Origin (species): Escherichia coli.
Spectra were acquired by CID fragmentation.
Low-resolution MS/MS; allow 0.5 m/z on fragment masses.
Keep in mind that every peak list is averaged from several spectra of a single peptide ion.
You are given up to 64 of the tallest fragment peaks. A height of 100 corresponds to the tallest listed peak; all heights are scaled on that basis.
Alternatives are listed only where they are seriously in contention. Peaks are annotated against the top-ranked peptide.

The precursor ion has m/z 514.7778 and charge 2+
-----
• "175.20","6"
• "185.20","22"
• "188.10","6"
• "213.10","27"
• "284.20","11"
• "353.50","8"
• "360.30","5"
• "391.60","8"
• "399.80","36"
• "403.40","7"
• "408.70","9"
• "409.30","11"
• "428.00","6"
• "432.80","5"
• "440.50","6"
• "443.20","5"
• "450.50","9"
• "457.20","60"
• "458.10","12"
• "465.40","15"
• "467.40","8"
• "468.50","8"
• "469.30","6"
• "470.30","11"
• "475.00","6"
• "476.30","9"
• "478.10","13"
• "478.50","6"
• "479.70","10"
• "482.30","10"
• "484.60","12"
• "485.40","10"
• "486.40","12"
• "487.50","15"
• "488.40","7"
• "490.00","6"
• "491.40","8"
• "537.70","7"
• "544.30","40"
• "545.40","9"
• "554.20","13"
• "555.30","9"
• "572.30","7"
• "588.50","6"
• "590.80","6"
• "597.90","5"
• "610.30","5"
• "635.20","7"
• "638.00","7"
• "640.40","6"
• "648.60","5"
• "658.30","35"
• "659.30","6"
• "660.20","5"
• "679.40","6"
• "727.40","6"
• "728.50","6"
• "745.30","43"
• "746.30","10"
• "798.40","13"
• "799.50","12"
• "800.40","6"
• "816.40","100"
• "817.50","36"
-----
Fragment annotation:
175.20: y1 +R
360.30: y3 +AN
457.20: y4 +P
544.30: y5 +S
658.30: y6 +N
745.30: y7 +S
816.40: y8 +A
408.70: y8²⁺
465.40: y9²⁺ +L
213.10: b2 +VL
284.20: b3 +A
572.30: b6 +SNS
640.40: y6-H2O
727.40: y7-H2O
798.40: y8-H2O
399.80: y8-H2O²⁺
554.20: b6-H2O
185.20: a2
458.10: y4 13C
545.40: y5 13C
659.30: y6 13C
746.30: y7 13C
817.50: y8 13C
Peptide call: VLASNSPANR (prob. 99%)
Formula: C42H73N15O15
Calculated monoisotopic mass: 1027.5411 Da
Bonds covered: 8 of 9
Order not shown by the fragments: A8-N9